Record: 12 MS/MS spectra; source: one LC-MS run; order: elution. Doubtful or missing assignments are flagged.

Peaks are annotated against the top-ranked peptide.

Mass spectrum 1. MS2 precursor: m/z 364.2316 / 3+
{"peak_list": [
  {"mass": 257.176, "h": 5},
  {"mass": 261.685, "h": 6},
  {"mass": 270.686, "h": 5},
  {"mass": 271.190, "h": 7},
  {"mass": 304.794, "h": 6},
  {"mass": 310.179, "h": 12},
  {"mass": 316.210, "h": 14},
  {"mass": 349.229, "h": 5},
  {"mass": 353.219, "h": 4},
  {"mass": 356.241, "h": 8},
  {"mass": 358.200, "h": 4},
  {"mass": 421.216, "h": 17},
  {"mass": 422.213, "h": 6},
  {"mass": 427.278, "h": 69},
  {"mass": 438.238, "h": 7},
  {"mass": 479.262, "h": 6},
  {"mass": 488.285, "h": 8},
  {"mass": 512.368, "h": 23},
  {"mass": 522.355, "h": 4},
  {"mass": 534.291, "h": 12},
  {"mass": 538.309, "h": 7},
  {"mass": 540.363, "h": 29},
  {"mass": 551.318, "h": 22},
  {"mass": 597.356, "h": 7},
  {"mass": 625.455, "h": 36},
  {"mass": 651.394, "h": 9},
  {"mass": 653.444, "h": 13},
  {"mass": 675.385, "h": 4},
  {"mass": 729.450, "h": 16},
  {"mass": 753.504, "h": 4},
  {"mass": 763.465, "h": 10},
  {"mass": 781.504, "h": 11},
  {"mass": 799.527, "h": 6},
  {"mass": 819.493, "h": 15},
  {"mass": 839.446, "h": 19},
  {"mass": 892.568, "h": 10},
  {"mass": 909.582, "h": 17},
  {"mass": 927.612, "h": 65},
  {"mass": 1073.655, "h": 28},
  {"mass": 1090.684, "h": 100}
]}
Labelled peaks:
mz,ion
1090.684,precursor
427.278,b4
625.455,a6
540.363,b5
512.368,a5
551.318,y4
421.216,y3-17
909.582,b8
653.444,b6
310.179,y2
534.291,y4-17
781.504,b7
892.568,b8-17
356.241,RAK internal
271.190,a3
438.238,y3
261.685,b5-18(2+)
422.213,y3-17 M+1
270.686,b5(2+)
753.504,a7
522.355,b5-18
Proposed sequence: ARAKLLQKY (prob. 95%)
Residues the ladder does not order: A1-K4

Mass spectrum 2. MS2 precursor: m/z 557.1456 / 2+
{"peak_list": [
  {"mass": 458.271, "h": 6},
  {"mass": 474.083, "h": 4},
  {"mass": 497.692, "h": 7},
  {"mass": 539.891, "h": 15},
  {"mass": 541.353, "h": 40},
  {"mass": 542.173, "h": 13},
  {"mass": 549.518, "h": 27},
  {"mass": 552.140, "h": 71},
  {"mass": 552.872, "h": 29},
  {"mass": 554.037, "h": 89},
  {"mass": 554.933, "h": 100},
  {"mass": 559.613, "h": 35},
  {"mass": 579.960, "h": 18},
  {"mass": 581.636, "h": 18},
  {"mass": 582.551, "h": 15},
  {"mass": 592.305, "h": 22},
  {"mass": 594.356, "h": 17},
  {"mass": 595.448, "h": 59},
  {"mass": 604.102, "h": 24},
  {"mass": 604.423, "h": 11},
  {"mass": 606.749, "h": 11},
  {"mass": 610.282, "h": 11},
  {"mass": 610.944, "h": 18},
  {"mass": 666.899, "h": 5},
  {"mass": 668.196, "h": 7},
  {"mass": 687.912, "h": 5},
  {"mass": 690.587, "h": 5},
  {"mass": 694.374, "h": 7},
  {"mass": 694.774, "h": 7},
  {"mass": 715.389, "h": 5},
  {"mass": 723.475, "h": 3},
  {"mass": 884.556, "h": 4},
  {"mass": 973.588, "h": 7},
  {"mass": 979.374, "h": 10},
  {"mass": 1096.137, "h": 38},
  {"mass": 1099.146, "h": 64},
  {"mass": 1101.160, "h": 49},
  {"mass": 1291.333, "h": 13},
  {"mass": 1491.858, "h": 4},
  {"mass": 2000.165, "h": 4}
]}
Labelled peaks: no ion series assigned
Proposed sequence: unidentified

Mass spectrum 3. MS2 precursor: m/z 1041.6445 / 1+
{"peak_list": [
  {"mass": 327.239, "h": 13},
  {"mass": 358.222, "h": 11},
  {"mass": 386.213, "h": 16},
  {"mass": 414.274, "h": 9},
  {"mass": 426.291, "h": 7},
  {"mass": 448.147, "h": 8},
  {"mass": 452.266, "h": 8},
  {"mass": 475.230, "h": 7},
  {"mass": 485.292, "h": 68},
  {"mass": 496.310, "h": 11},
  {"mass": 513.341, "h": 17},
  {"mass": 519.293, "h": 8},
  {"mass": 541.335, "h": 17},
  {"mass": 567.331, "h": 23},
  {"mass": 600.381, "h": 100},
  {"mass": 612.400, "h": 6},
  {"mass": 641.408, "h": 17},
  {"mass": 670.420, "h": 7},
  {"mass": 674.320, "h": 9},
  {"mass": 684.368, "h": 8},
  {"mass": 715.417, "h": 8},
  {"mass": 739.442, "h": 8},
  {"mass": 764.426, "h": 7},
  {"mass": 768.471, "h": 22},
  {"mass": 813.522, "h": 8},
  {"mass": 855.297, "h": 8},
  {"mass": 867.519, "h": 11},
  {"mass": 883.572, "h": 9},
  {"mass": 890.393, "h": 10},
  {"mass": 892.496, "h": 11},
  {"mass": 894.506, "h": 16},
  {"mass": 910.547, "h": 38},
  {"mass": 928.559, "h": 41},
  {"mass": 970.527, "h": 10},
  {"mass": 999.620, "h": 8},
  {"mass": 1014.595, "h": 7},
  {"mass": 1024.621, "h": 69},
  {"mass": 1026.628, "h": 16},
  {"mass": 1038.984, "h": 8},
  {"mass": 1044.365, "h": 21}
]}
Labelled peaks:
mz,ion
600.381,y5
1024.621,precursor-17
928.559,y8
910.547,b8
541.335,b5
513.341,a5
Proposed sequence: LTLNVVNRL (prob. 65%); or KVVDVVRNL (prob. 25%)
More than one peptide fits the precursor and some of the fragments.

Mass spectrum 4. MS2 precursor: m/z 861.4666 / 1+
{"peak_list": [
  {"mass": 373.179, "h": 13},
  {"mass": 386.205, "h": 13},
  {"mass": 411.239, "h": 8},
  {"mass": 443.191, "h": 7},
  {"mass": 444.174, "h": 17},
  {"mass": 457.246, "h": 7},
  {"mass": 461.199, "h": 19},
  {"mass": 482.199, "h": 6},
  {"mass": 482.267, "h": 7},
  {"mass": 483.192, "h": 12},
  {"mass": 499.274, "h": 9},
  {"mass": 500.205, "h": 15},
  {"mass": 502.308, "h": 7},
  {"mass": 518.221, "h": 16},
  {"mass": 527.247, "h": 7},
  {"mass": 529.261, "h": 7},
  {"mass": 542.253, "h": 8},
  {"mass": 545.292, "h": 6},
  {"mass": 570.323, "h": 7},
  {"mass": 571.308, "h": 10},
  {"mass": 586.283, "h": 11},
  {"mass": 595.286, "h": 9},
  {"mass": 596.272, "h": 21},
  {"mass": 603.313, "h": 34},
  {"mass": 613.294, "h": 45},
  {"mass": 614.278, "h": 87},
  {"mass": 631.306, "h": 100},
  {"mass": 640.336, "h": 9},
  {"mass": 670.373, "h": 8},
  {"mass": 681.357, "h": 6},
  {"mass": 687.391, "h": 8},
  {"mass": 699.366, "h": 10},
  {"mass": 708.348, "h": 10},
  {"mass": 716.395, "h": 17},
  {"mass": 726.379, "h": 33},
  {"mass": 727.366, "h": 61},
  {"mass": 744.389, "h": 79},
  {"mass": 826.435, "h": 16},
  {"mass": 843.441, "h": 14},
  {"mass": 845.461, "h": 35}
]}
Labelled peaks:
mz,ion
631.306,b7
614.278,b7-17
744.389,b8
727.366,b8-17
613.294,b7-18
603.313,a7
726.379,b8-18
461.199,b5
444.174,b5-17
716.395,a8
518.221,b6
500.205,b6-18
386.205,NTGL internal
670.373,y7-17
443.191,b5-18
Proposed sequence: SSANTGLIV (prob. 95%)
Residues the ladder does not order: S1-T5

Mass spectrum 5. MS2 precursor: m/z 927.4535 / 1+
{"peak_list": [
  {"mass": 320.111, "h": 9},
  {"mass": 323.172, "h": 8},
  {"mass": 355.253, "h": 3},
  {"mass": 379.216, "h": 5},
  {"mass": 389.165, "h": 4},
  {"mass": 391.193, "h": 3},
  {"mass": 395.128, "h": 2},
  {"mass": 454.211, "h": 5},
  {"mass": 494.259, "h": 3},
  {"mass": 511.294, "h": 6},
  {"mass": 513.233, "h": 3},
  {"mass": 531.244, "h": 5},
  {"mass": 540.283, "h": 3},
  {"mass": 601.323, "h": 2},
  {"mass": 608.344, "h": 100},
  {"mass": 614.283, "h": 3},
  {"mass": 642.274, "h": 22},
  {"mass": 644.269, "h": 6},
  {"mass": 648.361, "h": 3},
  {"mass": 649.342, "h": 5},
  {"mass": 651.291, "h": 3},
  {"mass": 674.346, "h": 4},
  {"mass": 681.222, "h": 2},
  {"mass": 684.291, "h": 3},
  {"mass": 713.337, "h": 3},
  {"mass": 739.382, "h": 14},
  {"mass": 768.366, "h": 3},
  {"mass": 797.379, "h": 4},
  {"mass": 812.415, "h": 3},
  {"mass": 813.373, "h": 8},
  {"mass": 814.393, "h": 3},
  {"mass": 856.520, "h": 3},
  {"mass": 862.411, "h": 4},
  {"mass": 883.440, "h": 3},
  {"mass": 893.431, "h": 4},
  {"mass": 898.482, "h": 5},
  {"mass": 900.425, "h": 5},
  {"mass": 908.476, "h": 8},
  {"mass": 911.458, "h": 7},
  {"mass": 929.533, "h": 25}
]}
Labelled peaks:
mz,ion
608.344,y6
642.274,b6
739.382,y7
320.111,b3
323.172,PPQ internal
511.294,y5
454.211,MPPQ internal
494.259,y5-17
614.283,a6
Proposed sequence: GMMPPQPGI (prob. 90%)
Residues the ladder does not order: G1-M2, P5-Q6, P7-I9

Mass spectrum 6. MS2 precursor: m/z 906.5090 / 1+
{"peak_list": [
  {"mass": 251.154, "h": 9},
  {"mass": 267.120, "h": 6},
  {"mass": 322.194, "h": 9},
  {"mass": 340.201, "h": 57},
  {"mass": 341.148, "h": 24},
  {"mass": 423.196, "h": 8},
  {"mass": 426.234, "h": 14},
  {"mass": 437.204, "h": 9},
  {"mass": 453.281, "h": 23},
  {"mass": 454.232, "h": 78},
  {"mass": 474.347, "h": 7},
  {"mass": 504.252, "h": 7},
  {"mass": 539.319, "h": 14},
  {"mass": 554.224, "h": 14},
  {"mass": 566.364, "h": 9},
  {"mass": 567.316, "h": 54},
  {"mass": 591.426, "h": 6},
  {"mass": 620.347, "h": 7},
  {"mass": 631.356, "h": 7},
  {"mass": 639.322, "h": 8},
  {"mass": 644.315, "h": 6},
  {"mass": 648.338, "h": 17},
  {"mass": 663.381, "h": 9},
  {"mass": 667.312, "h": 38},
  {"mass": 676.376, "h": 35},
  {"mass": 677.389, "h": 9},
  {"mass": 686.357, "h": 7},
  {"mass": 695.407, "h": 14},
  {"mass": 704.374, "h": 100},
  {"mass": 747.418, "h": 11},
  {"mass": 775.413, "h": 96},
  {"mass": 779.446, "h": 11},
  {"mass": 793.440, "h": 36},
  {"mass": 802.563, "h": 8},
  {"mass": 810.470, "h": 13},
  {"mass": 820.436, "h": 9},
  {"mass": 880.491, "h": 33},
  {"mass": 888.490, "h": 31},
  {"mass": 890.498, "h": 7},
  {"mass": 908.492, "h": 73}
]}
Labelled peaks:
mz,ion
704.374,b6
775.413,b7
454.232,b4
340.201,y3
567.316,b5
676.376,a6
888.490,precursor-18
341.148,b3
453.281,y4
539.319,a5
426.234,a4
695.407,y6
747.418,a7
437.204,b4-17
566.364,y5
677.389,y6-18
322.194,y3-18
251.154,IH internal
686.357,b6-18
Proposed sequence: PNEIIHAL (prob. 98%)
Residues the ladder does not order: P1-N2

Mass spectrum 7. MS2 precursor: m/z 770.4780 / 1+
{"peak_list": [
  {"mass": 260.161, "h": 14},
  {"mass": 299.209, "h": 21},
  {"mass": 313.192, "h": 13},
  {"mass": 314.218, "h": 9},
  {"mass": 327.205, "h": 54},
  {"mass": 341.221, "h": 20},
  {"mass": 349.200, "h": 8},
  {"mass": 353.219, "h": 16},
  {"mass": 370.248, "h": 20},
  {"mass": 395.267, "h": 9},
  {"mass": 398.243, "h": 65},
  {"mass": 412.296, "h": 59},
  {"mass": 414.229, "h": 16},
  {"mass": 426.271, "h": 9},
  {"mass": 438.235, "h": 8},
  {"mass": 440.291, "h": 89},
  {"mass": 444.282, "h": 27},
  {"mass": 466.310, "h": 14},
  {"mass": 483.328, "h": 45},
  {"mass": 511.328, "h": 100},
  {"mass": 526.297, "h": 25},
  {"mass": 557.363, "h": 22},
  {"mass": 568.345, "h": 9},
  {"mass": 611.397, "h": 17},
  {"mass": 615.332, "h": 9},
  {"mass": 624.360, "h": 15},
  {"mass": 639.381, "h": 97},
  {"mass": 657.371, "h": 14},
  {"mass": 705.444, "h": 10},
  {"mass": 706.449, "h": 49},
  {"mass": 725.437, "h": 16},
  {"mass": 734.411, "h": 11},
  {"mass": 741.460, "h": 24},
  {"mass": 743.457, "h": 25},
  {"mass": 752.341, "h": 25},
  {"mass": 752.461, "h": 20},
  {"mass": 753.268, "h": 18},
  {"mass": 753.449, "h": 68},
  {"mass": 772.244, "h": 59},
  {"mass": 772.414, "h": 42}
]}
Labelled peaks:
mz,ion
511.328,b5
639.381,b7
440.291,b4
753.449,precursor-17
398.243,NVLA internal
412.296,a4
327.205,b3
483.328,a5
444.282,y5
299.209,a3
752.461,precursor-18
341.221,VLAG internal
611.397,a7
260.161,y3
313.192,y4-18
568.345,b6
Proposed sequence: LNVLAGAL (prob. 70%); or IAAALAAGI (prob. 25%)
More than one peptide fits the precursor and some of the fragments.

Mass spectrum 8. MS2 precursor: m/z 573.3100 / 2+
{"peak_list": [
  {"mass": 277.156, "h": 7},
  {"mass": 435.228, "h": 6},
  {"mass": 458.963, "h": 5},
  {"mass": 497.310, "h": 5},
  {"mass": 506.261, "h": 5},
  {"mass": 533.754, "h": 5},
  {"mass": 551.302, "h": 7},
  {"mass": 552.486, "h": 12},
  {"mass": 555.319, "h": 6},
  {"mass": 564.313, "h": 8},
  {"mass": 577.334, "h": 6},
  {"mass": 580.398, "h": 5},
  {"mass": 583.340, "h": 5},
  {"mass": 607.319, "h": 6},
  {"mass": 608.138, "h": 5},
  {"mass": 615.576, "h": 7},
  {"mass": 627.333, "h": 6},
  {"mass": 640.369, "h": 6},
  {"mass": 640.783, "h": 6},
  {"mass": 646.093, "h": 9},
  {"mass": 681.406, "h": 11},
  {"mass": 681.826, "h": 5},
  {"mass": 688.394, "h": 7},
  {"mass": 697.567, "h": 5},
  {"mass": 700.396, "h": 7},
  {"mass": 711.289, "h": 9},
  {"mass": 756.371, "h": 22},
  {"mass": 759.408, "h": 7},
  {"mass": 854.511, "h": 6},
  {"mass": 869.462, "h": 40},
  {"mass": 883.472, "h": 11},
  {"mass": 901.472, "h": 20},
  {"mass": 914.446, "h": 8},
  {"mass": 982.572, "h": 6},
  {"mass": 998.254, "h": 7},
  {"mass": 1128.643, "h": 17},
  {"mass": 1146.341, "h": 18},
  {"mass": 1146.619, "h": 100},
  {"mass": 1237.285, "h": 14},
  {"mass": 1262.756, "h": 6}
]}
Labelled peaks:
mz,ion
869.462,y7
756.371,y6
883.472,b7
564.313,precursor-18(2+)
277.156,b2
435.228,y7(2+)
627.333,y5
Proposed sequence: YIIELNHMI (prob. 95%)
Residues the ladder does not order: Y1-I2, L5-H7, M8-I9

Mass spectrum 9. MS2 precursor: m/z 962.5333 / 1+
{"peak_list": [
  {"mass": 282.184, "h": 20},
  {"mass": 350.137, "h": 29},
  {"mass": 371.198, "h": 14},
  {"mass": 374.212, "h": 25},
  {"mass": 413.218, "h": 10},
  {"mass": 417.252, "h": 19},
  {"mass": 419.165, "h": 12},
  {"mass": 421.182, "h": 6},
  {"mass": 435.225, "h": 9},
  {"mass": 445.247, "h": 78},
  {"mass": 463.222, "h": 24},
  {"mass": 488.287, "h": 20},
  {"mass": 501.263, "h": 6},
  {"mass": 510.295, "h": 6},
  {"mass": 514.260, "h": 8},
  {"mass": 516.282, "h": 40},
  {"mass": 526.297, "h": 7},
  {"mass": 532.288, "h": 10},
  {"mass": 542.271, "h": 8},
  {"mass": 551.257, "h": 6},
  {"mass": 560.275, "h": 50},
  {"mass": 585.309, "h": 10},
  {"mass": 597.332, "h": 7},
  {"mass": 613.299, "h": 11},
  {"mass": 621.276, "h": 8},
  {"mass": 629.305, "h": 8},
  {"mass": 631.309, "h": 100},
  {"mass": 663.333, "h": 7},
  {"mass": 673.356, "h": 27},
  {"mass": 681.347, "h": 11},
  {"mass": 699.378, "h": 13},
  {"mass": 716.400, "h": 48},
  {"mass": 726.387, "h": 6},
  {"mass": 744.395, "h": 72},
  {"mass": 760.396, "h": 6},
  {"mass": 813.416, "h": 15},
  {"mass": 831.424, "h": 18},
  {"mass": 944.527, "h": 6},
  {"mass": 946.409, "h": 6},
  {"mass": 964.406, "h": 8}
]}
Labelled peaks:
mz,ion
631.309,b6
445.247,b4
744.395,b7
560.275,PIYAD internal
716.400,a7
516.282,b5
350.137,YAD internal
673.356,PIYADL internal
374.212,PIY internal
463.222,IYAD internal
282.184,b3
488.287,a5
417.252,a4
831.424,b8
813.416,b8-18
681.347,y6
613.299,b6-18
663.333,y6-18
726.387,b7-18
Proposed sequence: APIYADLSL (prob. 95%)
Residues the ladder does not order: A1-I3

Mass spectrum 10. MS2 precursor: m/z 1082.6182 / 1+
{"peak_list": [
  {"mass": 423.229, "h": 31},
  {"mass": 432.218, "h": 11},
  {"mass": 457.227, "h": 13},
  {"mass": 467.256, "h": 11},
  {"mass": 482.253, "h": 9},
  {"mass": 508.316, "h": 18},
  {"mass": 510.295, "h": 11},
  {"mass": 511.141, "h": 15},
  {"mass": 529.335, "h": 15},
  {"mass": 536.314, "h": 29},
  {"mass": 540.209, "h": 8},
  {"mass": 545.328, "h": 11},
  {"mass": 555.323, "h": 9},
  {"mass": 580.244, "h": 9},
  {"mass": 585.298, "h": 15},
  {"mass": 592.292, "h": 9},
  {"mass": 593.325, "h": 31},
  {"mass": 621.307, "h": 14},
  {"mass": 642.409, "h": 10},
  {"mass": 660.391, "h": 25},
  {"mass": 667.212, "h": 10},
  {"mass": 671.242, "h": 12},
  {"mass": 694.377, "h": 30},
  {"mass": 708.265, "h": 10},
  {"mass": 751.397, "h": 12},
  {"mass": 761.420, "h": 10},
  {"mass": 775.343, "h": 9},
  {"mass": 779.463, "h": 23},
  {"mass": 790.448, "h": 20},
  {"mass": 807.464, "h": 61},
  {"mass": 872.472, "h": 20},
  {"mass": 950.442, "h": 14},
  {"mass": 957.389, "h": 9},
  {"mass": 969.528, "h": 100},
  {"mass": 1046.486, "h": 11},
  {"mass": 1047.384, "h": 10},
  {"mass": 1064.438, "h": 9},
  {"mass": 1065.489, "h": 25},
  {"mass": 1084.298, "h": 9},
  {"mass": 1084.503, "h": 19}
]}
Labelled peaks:
mz,ion
969.528,y10
807.464,b8
593.325,b6
423.229,b4
694.377,b7
536.314,b5
660.391,y7
779.463,a8
872.472,y9
508.316,a5
Proposed sequence: LPPDIGTLGSL (prob. 98%)
Residues the ladder does not order: P3-D4, G9-L11

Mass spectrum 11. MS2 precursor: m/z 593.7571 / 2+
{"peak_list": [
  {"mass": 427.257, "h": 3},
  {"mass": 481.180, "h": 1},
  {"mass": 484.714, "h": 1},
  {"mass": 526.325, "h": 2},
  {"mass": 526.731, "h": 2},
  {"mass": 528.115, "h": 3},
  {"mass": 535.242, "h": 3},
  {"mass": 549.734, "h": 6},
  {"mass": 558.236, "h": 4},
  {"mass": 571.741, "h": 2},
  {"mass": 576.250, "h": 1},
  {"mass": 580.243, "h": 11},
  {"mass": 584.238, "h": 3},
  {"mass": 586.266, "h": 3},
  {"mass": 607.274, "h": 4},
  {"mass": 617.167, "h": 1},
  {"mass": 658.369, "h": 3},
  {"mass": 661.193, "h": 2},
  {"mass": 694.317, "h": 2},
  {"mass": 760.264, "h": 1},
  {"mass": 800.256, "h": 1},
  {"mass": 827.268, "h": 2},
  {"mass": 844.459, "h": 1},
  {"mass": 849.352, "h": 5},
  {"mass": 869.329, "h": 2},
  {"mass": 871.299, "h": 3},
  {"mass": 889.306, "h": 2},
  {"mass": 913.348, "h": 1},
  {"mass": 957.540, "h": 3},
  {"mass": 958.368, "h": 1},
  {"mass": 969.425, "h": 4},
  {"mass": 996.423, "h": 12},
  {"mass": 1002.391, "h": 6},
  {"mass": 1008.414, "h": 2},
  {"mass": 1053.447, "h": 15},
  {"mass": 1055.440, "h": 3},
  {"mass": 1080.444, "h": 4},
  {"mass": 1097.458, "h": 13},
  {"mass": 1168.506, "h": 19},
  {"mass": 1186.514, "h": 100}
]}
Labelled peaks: no ion series assigned
Proposed sequence: no peptide assigned

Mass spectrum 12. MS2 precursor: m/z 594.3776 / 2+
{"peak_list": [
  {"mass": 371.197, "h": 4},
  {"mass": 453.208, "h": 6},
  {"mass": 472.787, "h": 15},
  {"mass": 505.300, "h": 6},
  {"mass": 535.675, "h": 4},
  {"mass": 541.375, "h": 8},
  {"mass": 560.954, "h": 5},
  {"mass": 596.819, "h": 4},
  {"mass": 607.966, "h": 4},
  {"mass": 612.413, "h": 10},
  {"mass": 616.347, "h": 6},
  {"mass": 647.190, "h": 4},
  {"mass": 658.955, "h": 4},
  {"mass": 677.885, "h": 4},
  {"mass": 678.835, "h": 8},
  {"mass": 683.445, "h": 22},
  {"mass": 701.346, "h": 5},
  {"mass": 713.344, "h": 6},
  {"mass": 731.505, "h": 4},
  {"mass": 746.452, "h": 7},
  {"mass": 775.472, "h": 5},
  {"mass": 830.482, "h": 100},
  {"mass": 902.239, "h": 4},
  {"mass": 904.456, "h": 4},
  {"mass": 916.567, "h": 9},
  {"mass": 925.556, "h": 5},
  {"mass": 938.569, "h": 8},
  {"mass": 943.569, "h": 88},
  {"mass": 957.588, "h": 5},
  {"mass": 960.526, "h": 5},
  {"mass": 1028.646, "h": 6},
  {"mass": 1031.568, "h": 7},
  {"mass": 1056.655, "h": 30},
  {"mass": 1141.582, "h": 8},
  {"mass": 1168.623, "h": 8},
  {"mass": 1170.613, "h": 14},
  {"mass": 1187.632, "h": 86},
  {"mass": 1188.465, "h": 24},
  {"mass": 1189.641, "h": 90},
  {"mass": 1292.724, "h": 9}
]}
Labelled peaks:
mz,ion
830.482,b8
943.569,b9
1056.655,b10
683.445,b7
612.413,b6
541.375,b5
746.452,y7
1028.646,a10
505.300,y4
925.556,b9-18
Proposed sequence: KLSLVAAM[+15.9949]LLL (prob. 98%)
Residues the ladder does not order: K1-L4

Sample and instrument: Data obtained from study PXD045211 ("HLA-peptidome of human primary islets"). organism=Homo sapiens. Sample conditions: material: pancreatic islets; clinical group: non-diabetic donor; treatment: none (untreated); extract: HLA class I-bound peptides (W6/32 immunoprecipitation). The experiment did not involve protease digestion of the sample. Acquisition instrument: timsTOF SCP.